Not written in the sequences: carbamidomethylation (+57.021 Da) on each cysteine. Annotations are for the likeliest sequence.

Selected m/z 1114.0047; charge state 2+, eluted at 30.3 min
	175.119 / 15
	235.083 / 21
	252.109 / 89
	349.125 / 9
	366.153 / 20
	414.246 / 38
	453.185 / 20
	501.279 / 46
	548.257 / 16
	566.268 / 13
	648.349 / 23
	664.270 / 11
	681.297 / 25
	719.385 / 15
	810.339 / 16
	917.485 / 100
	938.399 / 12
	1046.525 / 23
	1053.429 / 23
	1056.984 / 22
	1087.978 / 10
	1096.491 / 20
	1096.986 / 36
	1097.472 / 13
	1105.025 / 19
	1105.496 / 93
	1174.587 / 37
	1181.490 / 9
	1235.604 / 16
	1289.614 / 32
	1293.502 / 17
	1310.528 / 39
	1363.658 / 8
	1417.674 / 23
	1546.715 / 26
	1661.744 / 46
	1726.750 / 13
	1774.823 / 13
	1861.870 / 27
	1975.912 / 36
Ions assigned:
| m/z | ion |
|---|---|
| 175.119 | y1 +R |
| 414.246 | y4 +PAA |
| 501.279 | y5 +S |
| 648.349 | y6 +F |
| 719.385 | y7 +A |
| 917.485 | y9 +PT |
| 1046.525 | y10 +E |
| 1174.587 | y11 +Q |
| 1289.614 | y12 +D |
| 1417.674 | y13 +Q |
| 1546.715 | y14 +E |
| 1661.744 | y15 +D |
| 1774.823 | y16 +I |
| 1861.870 | y17 +S |
| 1975.912 | y18 +N |
| 1056.984 | y19^2+ +H |
| 252.109 | b2 +NH |
| 366.153 | b3 +N |
| 453.185 | b4 +S |
| 566.268 | b5 +I |
| 681.297 | b6 +D |
| 810.339 | b7 +E |
| 938.399 | b8 +Q |
| 1053.429 | b9 +D |
| 1181.490 | b10 +Q |
| 1310.528 | b11 +E |
| 235.083 | b2-17 |
| 349.125 | b3-17 |
| 548.257 | b5-18 |
| 664.270 | b6-17 |
| 1293.502 | b11-17 |
| 1105.496 | parent-17^2+ |
Sequences that fit:
1. NHNSIDEQDQEPTAFSPAAR (prob. 99%)
Modified residues: none | Monoisotopic mass: 2225.9938 Da | Mass error: +0.5 ppm | Intensity explained: 88% | Bonds covered: 16 of 19 | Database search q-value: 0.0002

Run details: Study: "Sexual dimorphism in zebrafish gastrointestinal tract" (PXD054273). Sample origin: Danio rerio. Sample details: material: gastrointestinal tract. For digestion, trypsin was used. Acquired on Q Exactive HF with HCD.